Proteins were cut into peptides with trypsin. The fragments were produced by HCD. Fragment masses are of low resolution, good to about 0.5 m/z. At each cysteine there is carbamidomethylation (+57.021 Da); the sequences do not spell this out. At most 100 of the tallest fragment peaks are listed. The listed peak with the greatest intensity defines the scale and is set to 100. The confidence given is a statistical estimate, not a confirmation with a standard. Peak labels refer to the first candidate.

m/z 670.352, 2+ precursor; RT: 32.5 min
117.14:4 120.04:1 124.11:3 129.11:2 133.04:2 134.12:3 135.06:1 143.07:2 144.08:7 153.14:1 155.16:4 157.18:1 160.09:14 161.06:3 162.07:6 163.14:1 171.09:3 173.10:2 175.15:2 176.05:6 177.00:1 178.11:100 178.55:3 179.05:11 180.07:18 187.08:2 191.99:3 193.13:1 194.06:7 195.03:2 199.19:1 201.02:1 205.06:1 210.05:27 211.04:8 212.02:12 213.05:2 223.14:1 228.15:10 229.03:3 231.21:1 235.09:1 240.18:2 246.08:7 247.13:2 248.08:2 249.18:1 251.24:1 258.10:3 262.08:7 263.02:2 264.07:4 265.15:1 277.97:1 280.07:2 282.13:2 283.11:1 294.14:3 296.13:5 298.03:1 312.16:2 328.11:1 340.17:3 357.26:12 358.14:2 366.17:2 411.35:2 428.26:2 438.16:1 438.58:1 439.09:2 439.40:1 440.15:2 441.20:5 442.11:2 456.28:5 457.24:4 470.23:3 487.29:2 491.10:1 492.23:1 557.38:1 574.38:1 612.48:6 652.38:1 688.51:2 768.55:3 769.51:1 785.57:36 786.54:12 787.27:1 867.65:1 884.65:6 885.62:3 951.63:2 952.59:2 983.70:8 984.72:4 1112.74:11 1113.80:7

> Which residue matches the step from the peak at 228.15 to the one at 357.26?
Between the peaks lies a gap of 129.11, matching glutamate (E), for which the residue mass is 129.04.

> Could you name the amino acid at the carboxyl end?
Arginine, i.e. R.

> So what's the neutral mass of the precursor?
1338.689 Da, calculated as (m/z − 1.00728) × 2.

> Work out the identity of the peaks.
175.15,y1
785.57,y7
884.65,y8
983.70,y9
1112.74,y10
228.15,b2
357.26,b3
456.28,b4
768.55,y7-NH3
358.14,b3 isotope
769.51,y7-NH3 isotope
786.54,y7 isotope
885.62,y8 isotope
984.72,y9 isotope
1113.80,y10 isotope

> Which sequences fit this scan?
VQEVVPNSPSQR
Estimated confidence: 0.99

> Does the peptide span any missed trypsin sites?
No missed cleavages.

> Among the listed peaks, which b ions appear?
b2, b3 and b4.

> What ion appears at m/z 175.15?
The ion y1 gives the peak at m/z 175.15; it corresponds to the last residue (R), charge 1+.

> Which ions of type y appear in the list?
y1, y7, y8, y9 and y10.